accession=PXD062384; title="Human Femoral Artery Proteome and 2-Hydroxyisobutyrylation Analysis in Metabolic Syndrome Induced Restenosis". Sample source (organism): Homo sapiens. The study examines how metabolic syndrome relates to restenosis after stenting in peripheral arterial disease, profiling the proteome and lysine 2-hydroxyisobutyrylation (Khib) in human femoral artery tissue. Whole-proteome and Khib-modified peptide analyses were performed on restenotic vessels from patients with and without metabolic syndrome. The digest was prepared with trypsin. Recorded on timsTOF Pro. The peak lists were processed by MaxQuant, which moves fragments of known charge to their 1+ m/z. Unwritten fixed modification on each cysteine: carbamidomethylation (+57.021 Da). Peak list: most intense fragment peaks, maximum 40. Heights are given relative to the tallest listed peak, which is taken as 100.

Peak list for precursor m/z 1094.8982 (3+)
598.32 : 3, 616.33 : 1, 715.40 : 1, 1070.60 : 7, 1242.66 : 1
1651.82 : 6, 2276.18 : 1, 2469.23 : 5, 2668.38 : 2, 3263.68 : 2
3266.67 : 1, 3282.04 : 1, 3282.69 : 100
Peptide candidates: {"TSVQTVVVGHAVEFECLALGDPKPQVTWSK": "low"}
Measured neutral mass: 3281.673 Da
Fragment annotation: precursor at 3282.69, y(9) at 1070.60, y(22) at 2469.23, b(6)-18 at 598.32, b(7) at 715.40, b(6) at 616.33, y(11) at 1242.66